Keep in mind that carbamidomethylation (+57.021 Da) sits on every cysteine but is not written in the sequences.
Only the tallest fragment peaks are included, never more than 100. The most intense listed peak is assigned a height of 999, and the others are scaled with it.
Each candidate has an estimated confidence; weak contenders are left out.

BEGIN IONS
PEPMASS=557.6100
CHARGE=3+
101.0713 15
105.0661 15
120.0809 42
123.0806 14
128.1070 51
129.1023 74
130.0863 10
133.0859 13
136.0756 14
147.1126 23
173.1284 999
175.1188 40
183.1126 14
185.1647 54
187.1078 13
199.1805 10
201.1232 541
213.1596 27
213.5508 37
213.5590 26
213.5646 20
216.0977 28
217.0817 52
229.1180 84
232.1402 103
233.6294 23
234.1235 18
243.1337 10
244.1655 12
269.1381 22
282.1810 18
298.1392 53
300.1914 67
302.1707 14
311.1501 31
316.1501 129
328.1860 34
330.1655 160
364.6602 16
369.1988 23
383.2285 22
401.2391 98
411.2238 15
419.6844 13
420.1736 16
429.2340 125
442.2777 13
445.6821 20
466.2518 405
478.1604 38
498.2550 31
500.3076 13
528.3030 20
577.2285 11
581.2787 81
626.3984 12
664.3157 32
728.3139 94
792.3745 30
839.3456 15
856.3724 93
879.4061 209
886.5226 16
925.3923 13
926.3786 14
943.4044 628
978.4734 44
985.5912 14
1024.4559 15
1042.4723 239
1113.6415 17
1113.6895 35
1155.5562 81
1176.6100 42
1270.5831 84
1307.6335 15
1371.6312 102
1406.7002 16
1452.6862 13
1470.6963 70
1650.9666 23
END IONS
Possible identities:
  SIVTDLVSQM(ox)DPHGR	99%
Chemical formula: C69H115N21O25S
Monoisotopic mass: 1669.8094 Da
Error: -0.7 ppm
Share of listed intensity explained: 88%
Bonds covered: 13 of 14
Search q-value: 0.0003
Taxon: Homo sapiens
Residues whose order the peaks leave open: S1-I2
What each peak is: a2 = 173.1284, y8 = 943.4044, b2 = 201.1232, y4 = 466.2518, y9 = 1042.4723, y8-CH4SO = 879.4061, int TDL = 330.1655, int VTD = 316.1501, int IVTD = 429.2340, y2 = 232.1402, y12 = 1371.6312, b4 = 401.2391, y6 = 728.3139, y7 = 856.3724, y11 = 1270.5831, int DL = 229.1180, y10 = 1155.5562, y5 = 581.2787, y13 = 1470.6963, b3 = 300.1914, int IV-CO = 185.1647, int VTD-H2O = 298.1392, int TD = 217.0817, y9-CH4SO = 978.4734, y1 = 175.1188, int SQM(ox)D = 478.1604, int DLV = 328.1860, y6-CH4SO = 664.3157, b5-H2O = 498.2550, y7-CH4SO = 792.3745, int SQ = 216.0977, int IV = 213.1596, y4^2+ = 233.6294, y3 = 369.1988, b4-H2O = 383.2285, b3-H2O = 282.1810, y6^2+ = 364.6602, y7-NH3^2+ = 420.1736, y13-CH4SO = 1406.7002, imm. Q = 101.0713, y9-H2O = 1024.4559, y12-CH4SO = 1307.6335, y7-NH3 = 839.3456, y8-NH3 = 926.3786, b2-H2O = 183.1126, y8-H2O = 925.3923, int VS = 187.1078, y7-H2O^2+ = 419.6844, y13-H2O = 1452.6862

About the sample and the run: Origin (species): Homo sapiens. Sample conditions: strain: U2OS; material: cell lysate pull-down (bound fraction); extract: nanotrap immunoprecipitation. Enzyme: trypsin. MS used: Q Exactive HF. Fragment m/z values are singly charged equivalents where a charge could be assigned, and as recorded otherwise.